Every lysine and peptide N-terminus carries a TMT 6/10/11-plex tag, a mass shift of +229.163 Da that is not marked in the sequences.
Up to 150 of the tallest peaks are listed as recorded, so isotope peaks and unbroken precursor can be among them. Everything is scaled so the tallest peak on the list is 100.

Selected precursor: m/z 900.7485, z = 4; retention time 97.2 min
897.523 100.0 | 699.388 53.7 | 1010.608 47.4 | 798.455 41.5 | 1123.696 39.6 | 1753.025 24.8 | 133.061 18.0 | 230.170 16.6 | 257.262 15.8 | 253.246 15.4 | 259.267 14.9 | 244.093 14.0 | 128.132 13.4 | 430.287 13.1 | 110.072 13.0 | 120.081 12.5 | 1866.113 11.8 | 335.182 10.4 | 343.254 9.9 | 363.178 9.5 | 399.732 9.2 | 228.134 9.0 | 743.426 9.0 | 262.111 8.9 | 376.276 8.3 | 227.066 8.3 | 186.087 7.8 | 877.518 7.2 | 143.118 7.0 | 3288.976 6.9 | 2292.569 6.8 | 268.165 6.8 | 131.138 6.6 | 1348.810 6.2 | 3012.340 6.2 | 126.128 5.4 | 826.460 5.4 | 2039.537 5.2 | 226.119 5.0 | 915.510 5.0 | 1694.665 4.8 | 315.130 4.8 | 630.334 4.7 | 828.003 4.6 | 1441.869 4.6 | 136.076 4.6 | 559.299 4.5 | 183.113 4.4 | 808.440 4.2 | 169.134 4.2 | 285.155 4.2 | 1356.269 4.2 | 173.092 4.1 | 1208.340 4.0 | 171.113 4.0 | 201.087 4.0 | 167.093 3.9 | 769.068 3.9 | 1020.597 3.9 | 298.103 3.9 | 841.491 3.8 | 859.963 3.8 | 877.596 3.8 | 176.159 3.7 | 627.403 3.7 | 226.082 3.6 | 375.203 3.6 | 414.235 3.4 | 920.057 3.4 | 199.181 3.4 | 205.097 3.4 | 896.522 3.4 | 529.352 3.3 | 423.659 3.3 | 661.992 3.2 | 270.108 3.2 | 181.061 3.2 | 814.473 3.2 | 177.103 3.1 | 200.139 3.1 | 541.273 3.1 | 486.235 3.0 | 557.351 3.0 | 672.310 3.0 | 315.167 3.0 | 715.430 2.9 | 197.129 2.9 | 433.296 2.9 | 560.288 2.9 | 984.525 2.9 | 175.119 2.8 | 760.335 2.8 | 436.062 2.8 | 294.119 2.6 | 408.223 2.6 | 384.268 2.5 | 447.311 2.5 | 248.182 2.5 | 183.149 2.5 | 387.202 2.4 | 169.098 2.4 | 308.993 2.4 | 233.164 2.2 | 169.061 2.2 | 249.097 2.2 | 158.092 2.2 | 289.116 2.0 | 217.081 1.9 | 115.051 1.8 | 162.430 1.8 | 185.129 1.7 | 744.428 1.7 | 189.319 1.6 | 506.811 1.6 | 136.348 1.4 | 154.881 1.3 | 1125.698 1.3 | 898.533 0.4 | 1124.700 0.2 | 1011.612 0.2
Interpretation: LSPGDVVIIPAGHPVAITASSNLNLLGFGINAEN
ID confidence: very likely, 90%
Other candidates: nothing close
Elemental formula: C159[13C]4H264N41[15N]O49 | Theoretical neutral mass: 3598.9562 Da | Error: +2.4 ppm | Bond coverage: 12 of 33 | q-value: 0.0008 | Source protein: Convicilin (cvc, Q9M3X6) | Measured neutral mass: 3598.965 Da | Termini: one end was not made by the enzyme
Peak labels:
133.06	y1
343.25	b1
430.29	b2
699.39	b5
798.46	b6
897.52	b7
1010.61	b8
1123.70	b9
1348.81	b12
841.49	b15²⁺
1753.03	b16
1866.11	b17
115.05	y1-H2O
244.09	y2-H2O
315.13	y3-H2O
143.12	int(VA-CO)
158.09	int(NA-CO)
169.10	int(PA)
169.13	int(PV-CO)
171.11	int(VA)
173.09	int(TA)
177.10	int(GF-CO)
185.13	int(AI)
186.09	int(NA)
197.13	int(PV)
200.14	int(NL-CO)
201.09	int(AE)
205.10	int(GF)
226.12	int(PAG)
228.13	int(NL)
268.17	int(PVA)
270.11	int(PGD)
285.16	int(GIN)
289.12	int(SSN)
315.17	int(SNL)
363.18	int(PAGH)
375.20	int(LGFG)
559.30	int(PAGHPV)
110.07	H immonium
120.08	F immonium
230.17	cleaved tag
126.13	tag reporter
128.13	tag reporter
131.14	tag reporter
898.53	b7+i
1011.61	b8+i
1124.70	b9+i

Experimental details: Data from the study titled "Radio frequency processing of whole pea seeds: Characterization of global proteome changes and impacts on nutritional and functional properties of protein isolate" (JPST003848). Species: Lathyrus oleraceus subsp. oleraceus. Conditions of this sample: material: seed protein isolate. Enzyme: trypsin. Note that the instrument was Q Exactive.